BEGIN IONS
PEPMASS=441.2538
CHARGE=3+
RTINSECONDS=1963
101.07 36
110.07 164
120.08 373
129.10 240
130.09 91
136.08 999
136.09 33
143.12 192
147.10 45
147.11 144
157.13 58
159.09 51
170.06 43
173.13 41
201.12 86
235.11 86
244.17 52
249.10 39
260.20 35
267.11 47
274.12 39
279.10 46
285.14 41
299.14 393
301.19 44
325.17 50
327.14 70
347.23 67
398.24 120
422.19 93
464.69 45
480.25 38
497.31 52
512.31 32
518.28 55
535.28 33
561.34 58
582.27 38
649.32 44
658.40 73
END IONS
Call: FHHINLNVSLK
Estimated confidence: firm
Next best: n/a
PTMs: none
Elemental formula: C61H96N18O15
Theoretical neutral mass: 1320.7303 Da
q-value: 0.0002
Species: Saccharomyces cerevisiae
Annotated peaks: 147.11 y1, 260.20 y2, 347.23 y3, 285.14 b2, 422.19 b3, 535.28 b4, 649.32 b5, 325.17 b5(2+), 129.10 y1-H2O, 130.09 y1-NH3, 110.07 H immonium, 120.08 F immonium

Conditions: Sample species: Saccharomyces cerevisiae. Sample details: material: mitochondria; genotype: fmp40 deletion; method: Orbitrap Exploris 480, DDA positive mode. The protease used was trypsin. Frag. method: HCD.